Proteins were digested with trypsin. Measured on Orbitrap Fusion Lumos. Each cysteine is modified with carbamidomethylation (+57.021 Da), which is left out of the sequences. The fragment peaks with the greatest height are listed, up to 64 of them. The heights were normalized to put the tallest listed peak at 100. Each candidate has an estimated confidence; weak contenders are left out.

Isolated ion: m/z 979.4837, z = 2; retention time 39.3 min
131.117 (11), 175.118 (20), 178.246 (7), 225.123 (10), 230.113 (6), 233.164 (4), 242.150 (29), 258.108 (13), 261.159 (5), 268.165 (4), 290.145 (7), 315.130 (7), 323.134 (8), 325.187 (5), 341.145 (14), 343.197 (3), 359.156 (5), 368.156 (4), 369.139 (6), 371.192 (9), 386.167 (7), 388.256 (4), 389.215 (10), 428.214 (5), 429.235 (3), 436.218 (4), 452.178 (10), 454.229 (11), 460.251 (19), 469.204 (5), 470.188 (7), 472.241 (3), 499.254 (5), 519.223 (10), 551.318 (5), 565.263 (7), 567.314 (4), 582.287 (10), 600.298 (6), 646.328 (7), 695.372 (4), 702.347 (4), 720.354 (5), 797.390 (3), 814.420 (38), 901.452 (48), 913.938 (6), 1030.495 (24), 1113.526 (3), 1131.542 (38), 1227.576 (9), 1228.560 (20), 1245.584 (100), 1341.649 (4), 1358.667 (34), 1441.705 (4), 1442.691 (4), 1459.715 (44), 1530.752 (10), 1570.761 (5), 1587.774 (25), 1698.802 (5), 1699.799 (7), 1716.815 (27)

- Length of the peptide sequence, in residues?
  Peptide length = 18 residues.

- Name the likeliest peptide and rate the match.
  IQEGATINTESPAWAVDR
Estimated probability: 0.99

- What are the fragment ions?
  175.118 y1
225.123 b2-NH3
230.113 int GAT
242.150 b2
258.108 int QE
290.145 y2
315.130 int QEG
343.197 a3
359.156 int EGAT
371.192 b3
386.167 int QEGA
389.215 y3
428.214 b4
460.251 y4
499.254 b5
582.287 b6-H2O
600.298 b6
646.328 y5
695.372 b7-H2O
797.390 y7-NH3
814.420 y7
901.452 y8
913.938 y17-H2O++
1030.495 y9
1113.526 y10-H2O
1131.542 y10
1227.576 y11-H2O
1228.560 y11-NH3
1245.584 y11
1341.649 y12-NH3
1358.667 y12
1441.705 y13-H2O
1442.691 y13-NH3
1459.715 y13
1530.752 y14
1570.761 y15-NH3
1587.774 y15
1698.802 y16-H2O
1699.799 y16-NH3
1716.815 y16